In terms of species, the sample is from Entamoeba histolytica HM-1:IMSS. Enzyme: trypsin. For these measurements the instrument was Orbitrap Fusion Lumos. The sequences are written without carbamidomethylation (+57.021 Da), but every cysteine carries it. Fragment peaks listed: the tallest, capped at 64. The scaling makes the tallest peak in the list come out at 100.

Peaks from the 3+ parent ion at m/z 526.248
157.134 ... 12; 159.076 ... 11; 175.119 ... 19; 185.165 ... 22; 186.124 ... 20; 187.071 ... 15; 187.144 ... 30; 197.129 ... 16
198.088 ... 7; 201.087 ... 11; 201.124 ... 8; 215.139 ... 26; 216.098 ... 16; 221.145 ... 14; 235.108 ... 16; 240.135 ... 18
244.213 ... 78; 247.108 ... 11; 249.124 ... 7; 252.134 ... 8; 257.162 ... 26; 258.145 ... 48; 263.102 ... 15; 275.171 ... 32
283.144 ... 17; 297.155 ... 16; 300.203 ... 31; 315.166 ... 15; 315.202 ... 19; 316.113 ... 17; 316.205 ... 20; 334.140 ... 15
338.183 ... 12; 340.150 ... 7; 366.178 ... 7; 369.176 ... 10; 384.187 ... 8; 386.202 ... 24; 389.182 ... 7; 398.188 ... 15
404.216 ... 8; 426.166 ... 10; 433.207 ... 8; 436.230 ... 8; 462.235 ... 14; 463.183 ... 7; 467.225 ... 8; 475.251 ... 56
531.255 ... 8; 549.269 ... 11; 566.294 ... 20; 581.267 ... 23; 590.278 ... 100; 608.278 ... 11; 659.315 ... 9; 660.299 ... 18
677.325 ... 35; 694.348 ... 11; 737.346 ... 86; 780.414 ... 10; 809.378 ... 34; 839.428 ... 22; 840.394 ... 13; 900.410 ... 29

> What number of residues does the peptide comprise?
Residues: 13.

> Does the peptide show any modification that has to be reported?
No, nothing to report.

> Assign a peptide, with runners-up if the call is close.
{"GKEFSQYFDAEQK": 0.99}

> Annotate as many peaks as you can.
275.171 y(2)+
404.216 y(3)+
475.251 y(4)+
590.278 y(5)+
737.346 y(6)+
369.176 y(6)++
900.410 y(7)+
186.124 b(2)+
315.166 b(3)+
462.235 b(4)+
549.269 b(5)+
677.325 b(6)+
840.394 b(7)+
257.162 y(2)-H2O+
258.145 y(2)-NH3+
386.202 y(3)-H2O+
297.155 b(3)-H2O+
531.255 b(5)-H2O+
659.315 b(6)-H2O+
660.299 b(6)-NH3+
159.076 int. DA-CO
187.071 int. DA
198.088 int. SQ-H2O
201.087 int. AE
216.098 int. SQ
235.108 int. FS
263.102 int. FD
316.113 int. DAE
334.140 int. FDA
426.166 int. YFD
463.183 int. FDAE